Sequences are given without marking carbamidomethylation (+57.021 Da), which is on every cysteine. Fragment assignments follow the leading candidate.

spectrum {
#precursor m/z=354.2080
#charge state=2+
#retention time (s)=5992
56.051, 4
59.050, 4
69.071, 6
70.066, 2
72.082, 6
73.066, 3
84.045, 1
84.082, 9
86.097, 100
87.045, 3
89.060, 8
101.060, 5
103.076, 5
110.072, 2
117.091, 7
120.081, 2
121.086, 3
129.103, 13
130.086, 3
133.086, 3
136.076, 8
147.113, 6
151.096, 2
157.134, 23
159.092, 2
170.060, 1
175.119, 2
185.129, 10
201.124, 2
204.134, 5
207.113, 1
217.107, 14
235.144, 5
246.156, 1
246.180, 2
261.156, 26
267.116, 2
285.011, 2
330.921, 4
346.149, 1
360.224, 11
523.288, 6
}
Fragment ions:
  72.082 Imm-V
  84.082 Imm-K-NH3
  86.097 Imm-L/I
  129.103 y1-H2O
  130.086 y1-NH3
  136.076 Imm-Y
  147.113 y1
  157.134 a2
  185.129 b2
  204.134 y2
  261.156 y3
  360.224 y4
  523.288 y5
Matches:
1. IAYVGGK - 98%
PTMs: none
Explained intensity: 70%
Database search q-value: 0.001
Measured neutral mass: 706.401 Da

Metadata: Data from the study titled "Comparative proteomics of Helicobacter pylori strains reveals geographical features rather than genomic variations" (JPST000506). Experimental condition: organism: Helicobacter pylori. Enzyme: trypsin.